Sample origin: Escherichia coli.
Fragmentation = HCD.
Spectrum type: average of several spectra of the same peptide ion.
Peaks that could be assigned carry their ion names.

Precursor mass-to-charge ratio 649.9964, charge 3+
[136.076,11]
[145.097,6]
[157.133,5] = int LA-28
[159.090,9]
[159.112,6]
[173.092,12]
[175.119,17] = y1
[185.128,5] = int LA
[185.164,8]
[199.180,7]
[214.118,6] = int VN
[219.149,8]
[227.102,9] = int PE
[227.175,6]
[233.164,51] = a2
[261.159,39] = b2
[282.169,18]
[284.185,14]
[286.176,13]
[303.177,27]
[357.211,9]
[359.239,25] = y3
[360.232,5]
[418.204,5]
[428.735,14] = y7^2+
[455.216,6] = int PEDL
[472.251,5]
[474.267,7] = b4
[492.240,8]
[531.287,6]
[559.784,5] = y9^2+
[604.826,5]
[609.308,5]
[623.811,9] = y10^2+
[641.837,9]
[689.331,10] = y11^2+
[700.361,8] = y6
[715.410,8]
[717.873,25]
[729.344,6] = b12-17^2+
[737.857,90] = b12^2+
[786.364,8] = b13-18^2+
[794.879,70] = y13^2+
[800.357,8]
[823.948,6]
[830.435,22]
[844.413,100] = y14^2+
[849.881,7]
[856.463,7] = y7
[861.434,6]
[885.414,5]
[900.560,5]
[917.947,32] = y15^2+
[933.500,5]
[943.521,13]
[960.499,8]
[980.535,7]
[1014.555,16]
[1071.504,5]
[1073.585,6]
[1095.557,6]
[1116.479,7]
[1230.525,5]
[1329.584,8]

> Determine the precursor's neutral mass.
It is 1946.967 Da, since (m/z − 1.00728) × 3 gives that value.

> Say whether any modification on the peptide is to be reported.
No, none.

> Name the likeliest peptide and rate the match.
IFVNPMQFDRPEDLAR
How sure: 99%

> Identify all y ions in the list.
y1, y3, y6, y7, y9, y10, y11, y13, y14 and y15.

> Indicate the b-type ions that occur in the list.
b2, b4 and b12.

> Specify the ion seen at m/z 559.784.
The ion observed at m/z 559.784 is y9^2+. It represents the last 9 residues (FDRPEDLAR), charge 2+.